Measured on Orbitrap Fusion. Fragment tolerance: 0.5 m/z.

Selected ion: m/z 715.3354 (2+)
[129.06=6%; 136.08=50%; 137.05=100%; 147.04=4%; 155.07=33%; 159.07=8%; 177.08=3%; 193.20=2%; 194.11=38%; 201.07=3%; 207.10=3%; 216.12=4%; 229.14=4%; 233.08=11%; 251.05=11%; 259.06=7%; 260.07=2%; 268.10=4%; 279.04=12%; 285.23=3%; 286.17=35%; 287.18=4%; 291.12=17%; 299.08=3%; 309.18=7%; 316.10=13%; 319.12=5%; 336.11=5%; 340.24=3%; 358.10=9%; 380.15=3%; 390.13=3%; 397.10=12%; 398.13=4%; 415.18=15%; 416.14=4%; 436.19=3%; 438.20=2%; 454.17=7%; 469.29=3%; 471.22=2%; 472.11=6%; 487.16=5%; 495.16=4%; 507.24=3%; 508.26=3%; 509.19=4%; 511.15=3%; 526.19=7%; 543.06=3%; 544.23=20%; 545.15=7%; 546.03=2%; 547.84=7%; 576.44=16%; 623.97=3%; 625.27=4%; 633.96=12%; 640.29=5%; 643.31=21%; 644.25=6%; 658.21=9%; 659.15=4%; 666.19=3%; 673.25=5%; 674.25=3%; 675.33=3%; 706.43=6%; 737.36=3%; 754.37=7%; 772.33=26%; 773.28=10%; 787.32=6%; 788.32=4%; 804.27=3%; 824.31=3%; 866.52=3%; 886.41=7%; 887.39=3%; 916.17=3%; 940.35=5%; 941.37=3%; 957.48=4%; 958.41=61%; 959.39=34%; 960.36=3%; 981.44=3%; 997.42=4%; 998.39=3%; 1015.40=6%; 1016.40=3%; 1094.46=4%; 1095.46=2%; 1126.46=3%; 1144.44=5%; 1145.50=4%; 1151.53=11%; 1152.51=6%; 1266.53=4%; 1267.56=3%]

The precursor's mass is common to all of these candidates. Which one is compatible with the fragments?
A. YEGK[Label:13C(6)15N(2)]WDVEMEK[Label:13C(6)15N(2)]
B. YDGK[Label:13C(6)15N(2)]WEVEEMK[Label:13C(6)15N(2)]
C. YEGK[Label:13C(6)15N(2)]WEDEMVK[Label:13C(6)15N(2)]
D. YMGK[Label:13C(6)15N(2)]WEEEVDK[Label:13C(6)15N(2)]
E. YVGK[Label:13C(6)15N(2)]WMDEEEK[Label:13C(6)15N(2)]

B - YDGK[Label:13C(6)15N(2)]WEVEEMK[Label:13C(6)15N(2)].

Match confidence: 99%
Assigned peaks:
  137.05 y1-H2O
  958.41 y7
  286.17 y2
  959.39 y7 iso1
  155.07 y1
  772.33 y6
  643.31 y5
  544.23 y4
  576.44 y9²⁺
  415.18 y3
  633.96 y10²⁺
  397.10 y3-H2O
  279.04 b2
  251.05 a2
  1151.53 y9
  773.28 y6 iso1
  658.21 b5
  159.07 imm. W
  886.41 b7
  526.19 y4-H2O
  754.37 y6-H2O
  545.15 y4 iso1
  454.17 b4-H2O
  644.25 y5 iso1
  1152.51 y9 iso1
  787.32 b6
  472.11 b4
  1015.40 b8
  336.11 b3
  640.29 b5-H2O
  940.35 y7-H2O
  1144.44 b9
  625.27 y5-H2O
  1266.53 y10
  1145.50 b9 iso1
  268.10 y2-H2O
  659.15 b5 iso1
  997.42 b8-H2O
  1094.46 y8
  416.14 y3 iso1
  1126.46 b9-H2O
  887.39 b7 iso1
  1016.40 b8 iso1
  1267.56 y10 iso1
  1095.46 y8 iso1